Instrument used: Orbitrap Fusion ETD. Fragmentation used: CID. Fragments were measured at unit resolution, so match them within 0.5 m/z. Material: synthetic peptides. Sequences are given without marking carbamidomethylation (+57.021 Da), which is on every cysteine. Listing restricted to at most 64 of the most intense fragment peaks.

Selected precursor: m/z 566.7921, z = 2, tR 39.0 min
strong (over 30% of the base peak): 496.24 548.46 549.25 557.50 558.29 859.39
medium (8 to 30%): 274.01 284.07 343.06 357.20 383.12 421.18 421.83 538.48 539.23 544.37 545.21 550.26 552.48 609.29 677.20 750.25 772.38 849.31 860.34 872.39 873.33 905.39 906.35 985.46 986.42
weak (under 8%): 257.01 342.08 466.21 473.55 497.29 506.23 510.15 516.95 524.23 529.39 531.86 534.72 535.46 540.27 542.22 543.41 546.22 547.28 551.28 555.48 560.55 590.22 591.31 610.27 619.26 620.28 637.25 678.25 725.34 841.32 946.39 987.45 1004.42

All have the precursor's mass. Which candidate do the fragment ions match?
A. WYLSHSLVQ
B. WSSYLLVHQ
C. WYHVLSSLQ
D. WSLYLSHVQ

Result: B, WSSYLLVHQ.

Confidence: almost certain
Assigned peaks:
284.07,y2 +HQ
383.12,y3 +V
496.24,y4 +L
609.29,y5 +L
772.38,y6 +Y
859.39,y7 +S
946.39,y8 +S
274.01,b2 +WS
524.23,b4 +SY
637.25,b5 +L
750.25,b6 +L
849.31,b7 +V
986.42,b8 +H
841.32,y7-18
421.18,y7-18^2
343.06,b3-18
506.23,b4-18
619.26,b5-18
557.50,precursor-18^2
497.29,y4 isotope
610.27,y5 isotope
860.34,y7 isotope
987.45,b8 isotope